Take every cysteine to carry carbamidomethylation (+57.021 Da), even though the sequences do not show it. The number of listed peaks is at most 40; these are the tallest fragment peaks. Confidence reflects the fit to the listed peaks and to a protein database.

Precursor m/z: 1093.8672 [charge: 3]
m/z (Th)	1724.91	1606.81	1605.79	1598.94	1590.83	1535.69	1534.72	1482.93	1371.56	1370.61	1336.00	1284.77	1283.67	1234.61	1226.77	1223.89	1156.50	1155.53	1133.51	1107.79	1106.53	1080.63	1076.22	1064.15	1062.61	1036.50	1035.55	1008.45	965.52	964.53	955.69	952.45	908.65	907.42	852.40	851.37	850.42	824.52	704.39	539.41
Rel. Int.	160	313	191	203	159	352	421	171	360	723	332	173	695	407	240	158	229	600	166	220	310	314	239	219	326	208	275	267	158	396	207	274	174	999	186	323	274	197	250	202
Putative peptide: EAEGSHIM(ox)LGAQNVDLNLSGAFTGETSAAMLK picked at isotope +1
Estimated confidence: low
Peak annotations: 704.39 y7-NH3, 850.42 y8, 907.42 y9, 1008.45 y10, 1062.61 b21^2+, 1155.53 y11, 1156.50 y11 isotope, 1226.77 y12, 1283.67 y13, 1284.77 y13 isotope, 1370.61 y14, 1371.56 y14 isotope

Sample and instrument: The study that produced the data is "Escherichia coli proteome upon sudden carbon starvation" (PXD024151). Species of origin: Escherichia coli. Recorded for this sample: material: cells. Enzyme: trypsin. The spectra come from LTQ Orbitrap Elite, and fragmentation was by CID. Fragment tolerance: 0.5 m/z.